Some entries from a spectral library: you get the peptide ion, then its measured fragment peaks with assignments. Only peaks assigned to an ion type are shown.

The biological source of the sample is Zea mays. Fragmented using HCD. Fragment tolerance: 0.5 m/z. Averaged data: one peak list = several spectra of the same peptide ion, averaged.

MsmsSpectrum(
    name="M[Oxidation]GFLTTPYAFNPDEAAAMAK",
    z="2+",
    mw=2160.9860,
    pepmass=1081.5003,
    mass_to_charge=np.array([136.03, 200.14, 201.10, 205.15, 324.21, 352.18, 353.21, 491.32, 548.34, 562.48, 566.24, 691.53, 903.50, 904.47, 1017.57, 1018.55, 1164.67, 1235.67, 1236.67, 1495.74, 1496.79, 1596.88, 1597.92, 1697.82]),
    h=np.array([23, 21, 30, 39, 24, 100, 21, 22, 18, 19, 19, 19, 50, 22, 32, 18, 19, 19, 18, 87, 70, 21, 18, 18]),
    annotation=["immonium Y", "y2-H2O+", "y2-NH3+", "b2+", "a3+", "b3+", "b3+ iso1", "y5+", "b5-H2O+", "y6+", "b5+", "y7+", "y9+", "y9+ iso1", "y10+", "y10+ iso1", "y11+", "y12+", "y12+ iso1", "y14+", "y14+ iso1", "y15+", "y15+ iso1", "y16+"]
)
Confidence in the match: 99%